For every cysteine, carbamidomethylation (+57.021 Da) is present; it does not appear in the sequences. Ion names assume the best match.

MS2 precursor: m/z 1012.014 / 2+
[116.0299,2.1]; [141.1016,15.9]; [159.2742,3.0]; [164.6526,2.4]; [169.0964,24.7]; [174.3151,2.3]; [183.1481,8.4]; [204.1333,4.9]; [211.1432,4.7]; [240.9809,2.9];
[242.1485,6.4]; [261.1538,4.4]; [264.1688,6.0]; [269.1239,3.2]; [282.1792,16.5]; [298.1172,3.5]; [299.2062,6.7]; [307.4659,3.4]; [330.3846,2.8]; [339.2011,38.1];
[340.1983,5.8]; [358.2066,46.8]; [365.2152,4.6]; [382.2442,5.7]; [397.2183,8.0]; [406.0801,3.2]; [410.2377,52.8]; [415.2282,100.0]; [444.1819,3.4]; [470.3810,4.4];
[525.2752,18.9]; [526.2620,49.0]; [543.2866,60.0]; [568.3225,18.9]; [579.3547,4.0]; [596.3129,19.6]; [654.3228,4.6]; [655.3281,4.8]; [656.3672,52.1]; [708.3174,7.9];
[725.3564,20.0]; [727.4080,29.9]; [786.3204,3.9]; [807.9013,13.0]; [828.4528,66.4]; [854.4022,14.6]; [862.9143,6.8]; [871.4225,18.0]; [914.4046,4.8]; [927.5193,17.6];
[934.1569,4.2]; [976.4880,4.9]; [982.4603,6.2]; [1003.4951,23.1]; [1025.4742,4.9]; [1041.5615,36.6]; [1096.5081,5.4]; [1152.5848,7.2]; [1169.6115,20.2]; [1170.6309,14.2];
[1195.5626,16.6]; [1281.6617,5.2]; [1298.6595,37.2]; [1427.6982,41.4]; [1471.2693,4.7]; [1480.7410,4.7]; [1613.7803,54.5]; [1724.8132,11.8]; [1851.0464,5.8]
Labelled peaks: 204.1333 (y2 +GK) | 261.1538 (y3 +G) | 358.2066 (y4 +P) | 415.2282 (y5 +G) | 543.2866 (y6 +Q) | 656.3672 (y7 +I) | 727.4080 (y8 +A) | 828.4528 (y9 +T) | 927.5193 (y10 +V) | 1041.5615 (y11 +N) | 982.4603 (b7) | 1096.5081 (b8 +N) | 1195.5626 (b9 +V) | 1480.7410 (b12 +TAI) | 340.1983 (y4-18) | 526.2620 (y6-17) | 1003.4951 (parent-17^2) | 242.1485 (internal-IQ) | 269.1239 (internal-GPGG) | 444.1819 (internal-QWE)
Candidate peptides:
  (+43.01)-PIQWEERNVTAIQGPGGK | 85%
Theoretical neutral mass: 2022.0283 Da | Matched intensity: 48% | Backbone bonds with an ion: 10 of 17 | Protein match: Isocitrate dehydrogenase [NAD] subunit alpha, mitochondrial (IDH3A, P50213) | Protein positions: 60-77 | Measured neutral mass: 2022.013 Da | Order not fixed by the main ion series: P1-R7, G17-K18

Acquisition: The sample was taken from Homo sapiens. Fragmentation mode: HCD.